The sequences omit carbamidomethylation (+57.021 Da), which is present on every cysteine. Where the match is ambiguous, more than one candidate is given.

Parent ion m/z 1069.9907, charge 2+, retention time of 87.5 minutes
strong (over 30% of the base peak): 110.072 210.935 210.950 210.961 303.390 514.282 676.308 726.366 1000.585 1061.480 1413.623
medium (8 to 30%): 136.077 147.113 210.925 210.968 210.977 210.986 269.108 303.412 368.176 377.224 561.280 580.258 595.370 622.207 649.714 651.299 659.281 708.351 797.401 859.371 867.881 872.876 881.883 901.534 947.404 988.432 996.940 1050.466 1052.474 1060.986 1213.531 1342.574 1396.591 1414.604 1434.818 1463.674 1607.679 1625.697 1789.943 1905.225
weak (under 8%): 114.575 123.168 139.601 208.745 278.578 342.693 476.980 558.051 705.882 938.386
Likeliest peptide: QRFEDCTLYEAPDHMVK
Match confidence: confident, 99%
PTMs: only the fixed ones | Theoretical neutral mass: 2137.9561 Da | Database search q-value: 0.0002
Interpreted peaks: 147.113 y1, 377.224 y3, 514.282 y4, 726.366 y6, 797.401 y7, 1463.674 y12, 561.280 b4, 676.308 b5, 1050.466 b8, 1213.531 b9, 1342.574 b10, 1413.623 b11, 1625.697 b13, 881.883 b14++, 947.404 b15++, 996.940 b16++, 708.351 y6-H2O, 659.281 b5-NH3, 1396.591 b11-NH3, 1607.679 b13-H2O, 872.876 b14-H2O++, 988.432 b16-NH3++, 1060.986 precursor-H2O++, 1061.480 precursor-NH3++, 269.108 HM internal, 368.176 HMV internal, 580.258 PDHMV internal, 110.072 immonium H, 136.077 immonium Y

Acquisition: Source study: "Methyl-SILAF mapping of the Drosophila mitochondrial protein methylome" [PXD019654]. Sample organism: Drosophila melanogaster. Proteolysis was carried out with trypsin. Peptides were fragmented with HCD.